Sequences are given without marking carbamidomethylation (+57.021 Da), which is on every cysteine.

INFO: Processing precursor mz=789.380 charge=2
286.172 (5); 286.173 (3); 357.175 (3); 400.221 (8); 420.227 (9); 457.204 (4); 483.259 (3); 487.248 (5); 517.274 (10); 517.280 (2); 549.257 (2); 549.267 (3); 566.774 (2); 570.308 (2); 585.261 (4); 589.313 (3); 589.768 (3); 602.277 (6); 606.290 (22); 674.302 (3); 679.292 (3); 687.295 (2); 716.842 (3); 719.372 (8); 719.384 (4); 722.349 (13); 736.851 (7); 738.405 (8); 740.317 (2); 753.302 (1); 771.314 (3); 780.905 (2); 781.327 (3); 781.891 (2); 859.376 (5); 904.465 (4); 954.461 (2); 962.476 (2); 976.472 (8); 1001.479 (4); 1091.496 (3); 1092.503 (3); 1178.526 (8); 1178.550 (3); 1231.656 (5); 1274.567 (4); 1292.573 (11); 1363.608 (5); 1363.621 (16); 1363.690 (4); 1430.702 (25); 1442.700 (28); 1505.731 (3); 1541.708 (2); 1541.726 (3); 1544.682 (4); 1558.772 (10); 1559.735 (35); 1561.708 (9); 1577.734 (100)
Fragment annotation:
y3 +WSK	420.227
y4 +E	549.267
y5 +G	606.290
y6 +L	719.372
y9 +GEA	976.472
y10 +D	1091.496
y11 +S	1178.526
y11²⁺	589.768
y12 +N	1292.573
y13 +A	1363.608
b3 +TLA	286.173
b4 +N	400.221
b5 +S	487.248
b6 +D	602.277
b9 +GEA	859.376
y12-H2O	1274.567
b8-NH3	771.314
b10-H2O	954.461
precursor	1577.734
y10 isotope	1092.503
Potential peptides:
#1 TLANSDGEALGEWSK: tentative, 50%
#2 TLANSDGEAIGEWSK: tentative, 50%
The sequence fits with Ile and with Leu.
Neutral mass: 1576.745 Da

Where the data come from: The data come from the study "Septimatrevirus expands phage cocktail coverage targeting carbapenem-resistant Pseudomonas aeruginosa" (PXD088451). Protein digestion was performed with trypsin. Instrument for these spectra: timsTOF HT.